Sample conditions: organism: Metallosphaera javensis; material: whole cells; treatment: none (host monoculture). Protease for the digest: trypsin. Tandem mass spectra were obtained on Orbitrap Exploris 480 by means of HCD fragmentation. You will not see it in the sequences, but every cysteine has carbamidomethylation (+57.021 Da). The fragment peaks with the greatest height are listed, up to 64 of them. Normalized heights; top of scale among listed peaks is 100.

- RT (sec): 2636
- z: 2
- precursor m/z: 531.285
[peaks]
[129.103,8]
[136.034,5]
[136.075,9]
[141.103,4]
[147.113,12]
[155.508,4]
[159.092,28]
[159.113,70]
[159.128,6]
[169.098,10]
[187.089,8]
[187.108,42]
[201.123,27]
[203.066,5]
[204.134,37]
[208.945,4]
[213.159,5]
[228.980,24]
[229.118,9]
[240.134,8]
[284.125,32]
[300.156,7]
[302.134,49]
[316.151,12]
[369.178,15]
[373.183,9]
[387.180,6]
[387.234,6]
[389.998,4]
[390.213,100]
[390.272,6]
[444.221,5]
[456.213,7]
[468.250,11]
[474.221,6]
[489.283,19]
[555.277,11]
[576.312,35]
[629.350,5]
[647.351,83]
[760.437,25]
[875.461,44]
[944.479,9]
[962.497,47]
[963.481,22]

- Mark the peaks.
  147.113 → y1 +K
204.134 → y2 +G
390.213 → y3 +W
489.283 → y4 +V
576.312 → y5 +S
647.351 → y6 +A
760.437 → y7 +I
875.461 → y8 +D
962.497 → y9 +S
187.108 → b2 +VS
302.134 → b3 +D
129.103 → y1-H2O
373.183 → y3-NH3
944.479 → y9-H2O
169.098 → b2-H2O
284.125 → b3-H2O
468.250 → b5-H2O
555.277 → b6-H2O
159.113 → a2
201.123 → internal-DI-CO
203.066 → internal-SD
229.118 → internal-DI
300.156 → internal-DIA
316.151 → internal-SDI
444.221 → internal-ASVW
159.092 → imm W

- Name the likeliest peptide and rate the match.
  VSDIASVWGK (confident, 99%)